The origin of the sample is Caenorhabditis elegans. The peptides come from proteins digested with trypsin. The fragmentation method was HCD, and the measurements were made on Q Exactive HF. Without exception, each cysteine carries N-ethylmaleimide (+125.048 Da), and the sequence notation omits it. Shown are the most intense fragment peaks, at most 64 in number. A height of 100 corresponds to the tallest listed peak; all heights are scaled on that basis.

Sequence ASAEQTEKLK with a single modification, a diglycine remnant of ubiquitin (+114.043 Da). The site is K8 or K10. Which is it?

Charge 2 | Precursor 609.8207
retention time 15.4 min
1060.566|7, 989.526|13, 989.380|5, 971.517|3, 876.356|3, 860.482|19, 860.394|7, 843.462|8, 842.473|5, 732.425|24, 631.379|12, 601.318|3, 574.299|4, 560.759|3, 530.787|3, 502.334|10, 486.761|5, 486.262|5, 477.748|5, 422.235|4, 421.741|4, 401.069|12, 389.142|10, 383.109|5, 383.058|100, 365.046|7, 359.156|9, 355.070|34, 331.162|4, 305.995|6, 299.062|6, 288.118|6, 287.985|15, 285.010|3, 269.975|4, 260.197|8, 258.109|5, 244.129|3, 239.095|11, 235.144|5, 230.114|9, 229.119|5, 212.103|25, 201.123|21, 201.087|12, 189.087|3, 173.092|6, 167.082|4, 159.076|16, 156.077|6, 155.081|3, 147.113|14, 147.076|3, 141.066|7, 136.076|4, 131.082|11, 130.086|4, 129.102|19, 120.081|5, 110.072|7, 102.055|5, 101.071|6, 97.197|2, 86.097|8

The observation of y1 at 147.113 and y2 at 260.197 is consistent with K8 and inconsistent with K10. With the modification at K8, the peptide reads ASAEQTEK(gg)LK.

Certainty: 99%
Peak annotations: 212.10: b3-H2O; 732.43: y5; 860.48: y6; 129.10: y1-H2O; 159.08: b2; 147.11: y1; 989.53: y7; 631.38: y4; 131.08: a2; 502.33: y3; 230.11: b3; 359.16: b4; 260.20: y2; 843.46: y6-NH3; 86.10: immonium L/I; 1060.57: y8; 141.07: b2-H2O; 101.07: immonium Q; 288.12: int(SAE); 486.76: y7-H2O++ iso1; 486.26: y7-H2O++; 102.06: immonium E; 842.47: y6-H2O; 130.09: y1-NH3; 422.24: y6-NH3++; 421.74: y6-H2O++; 331.16: a4; 574.30: y9++; 530.79: y8++; 971.52: y7-H2O